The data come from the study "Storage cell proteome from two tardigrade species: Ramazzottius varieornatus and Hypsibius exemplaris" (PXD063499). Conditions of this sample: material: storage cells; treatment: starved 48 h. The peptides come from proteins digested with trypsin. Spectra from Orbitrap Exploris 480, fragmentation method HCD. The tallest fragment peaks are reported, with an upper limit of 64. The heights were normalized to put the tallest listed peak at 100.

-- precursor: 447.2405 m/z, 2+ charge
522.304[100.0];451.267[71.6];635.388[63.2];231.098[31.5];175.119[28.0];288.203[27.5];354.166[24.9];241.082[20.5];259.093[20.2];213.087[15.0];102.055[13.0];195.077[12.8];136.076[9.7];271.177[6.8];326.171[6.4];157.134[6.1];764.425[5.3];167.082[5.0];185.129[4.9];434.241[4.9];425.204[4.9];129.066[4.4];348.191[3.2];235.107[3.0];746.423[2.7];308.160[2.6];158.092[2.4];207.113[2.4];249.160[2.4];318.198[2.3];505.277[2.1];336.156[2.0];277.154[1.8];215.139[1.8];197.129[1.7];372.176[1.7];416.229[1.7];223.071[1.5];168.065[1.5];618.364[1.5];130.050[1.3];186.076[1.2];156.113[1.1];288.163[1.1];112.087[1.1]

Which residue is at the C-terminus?
Arginine, written R.

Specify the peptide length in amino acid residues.
Its length is 7 residues.

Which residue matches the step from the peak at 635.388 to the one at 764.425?
gap=129.037; residue=glutamate (E); residue mass=129.043

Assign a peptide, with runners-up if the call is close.
1) EELAYLR: 0.99

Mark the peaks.
102.06 (a1); 112.09 (imm. R-NH3); 136.08 (imm. Y); 157.13 (internal LA-CO); 158.09 (y1-NH3); 175.12 (y1); 185.13 (internal LA); 207.11 (internal AY-CO); 231.10 (a2); 235.11 (internal AY); 241.08 (b2-H2O); 249.16 (internal YL-CO); 259.09 (b2); 271.18 (y2-NH3); 277.15 (internal YL); 288.20 (y2); 318.20 (y5++); 348.19 (internal LAY); 354.17 (b3-H2O); 372.18 (b3); 425.20 (b4-H2O); 434.24 (y3-NH3); 451.27 (y3); 505.28 (y4-NH3); 522.30 (y4); 618.36 (y5-NH3); 635.39 (y5); 746.42 (y6-H2O); 764.43 (y6)